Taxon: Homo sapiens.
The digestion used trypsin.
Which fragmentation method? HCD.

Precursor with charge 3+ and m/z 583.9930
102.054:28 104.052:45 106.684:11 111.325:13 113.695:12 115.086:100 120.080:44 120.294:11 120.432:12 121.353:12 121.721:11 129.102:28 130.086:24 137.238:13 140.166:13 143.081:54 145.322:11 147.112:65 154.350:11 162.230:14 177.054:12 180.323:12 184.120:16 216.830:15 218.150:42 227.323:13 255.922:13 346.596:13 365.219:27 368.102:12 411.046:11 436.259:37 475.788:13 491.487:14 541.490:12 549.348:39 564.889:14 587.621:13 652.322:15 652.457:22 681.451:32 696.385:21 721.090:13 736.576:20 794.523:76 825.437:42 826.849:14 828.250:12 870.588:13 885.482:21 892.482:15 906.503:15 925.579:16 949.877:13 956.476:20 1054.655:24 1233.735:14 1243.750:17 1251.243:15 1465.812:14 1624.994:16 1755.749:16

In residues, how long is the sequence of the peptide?
16 residues.

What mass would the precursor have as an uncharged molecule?
1748.957 Da, which is the difference m/z − 1.00728 multiplied by 3.

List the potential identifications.
AAVIRLGLMEM[Oxidation]IAFAK
Reliability: 99%

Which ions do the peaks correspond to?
[(115.086, "a2"), (794.523, "b8"), (147.112, "y1"), (143.081, "b2"), (104.052, "immonium M"), (120.080, "immonium F"), (218.150, "y2"), (825.437, "y7"), (549.348, "y5"), (436.259, "y4"), (681.451, "b7"), (102.054, "immonium E"), (129.102, "y1-18"), (365.219, "y3"), (130.086, "y1-17"), (696.385, "y6"), (956.476, "y8"), (925.579, "b9")]